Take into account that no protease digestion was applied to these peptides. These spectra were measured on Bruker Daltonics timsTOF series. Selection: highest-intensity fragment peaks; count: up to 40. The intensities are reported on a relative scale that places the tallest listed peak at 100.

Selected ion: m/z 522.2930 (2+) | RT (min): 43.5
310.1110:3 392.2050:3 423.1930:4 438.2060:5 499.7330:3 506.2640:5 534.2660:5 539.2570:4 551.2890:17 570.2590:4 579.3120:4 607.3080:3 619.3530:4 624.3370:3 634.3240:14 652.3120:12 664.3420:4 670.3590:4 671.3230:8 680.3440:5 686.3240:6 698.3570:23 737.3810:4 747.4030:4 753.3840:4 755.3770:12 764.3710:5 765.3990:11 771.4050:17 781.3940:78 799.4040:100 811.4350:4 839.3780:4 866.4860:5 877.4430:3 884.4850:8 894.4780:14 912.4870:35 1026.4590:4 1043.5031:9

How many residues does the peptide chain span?
Number of residues: 9.

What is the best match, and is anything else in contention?
KHGDIFTIL
Estimated confidence: confident
Not ruled out: n/a

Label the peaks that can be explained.
438.2060,b4
551.2890,b5
698.3570,b6
799.4040,b7
912.4870,b8
534.2660,b5-NH3
680.3440,b6-H2O
781.3940,b7-H2O
894.4780,b8-H2O
670.3590,a6
771.4050,a7
884.4850,a8
310.1110,HGD internal
423.1930,HGDI internal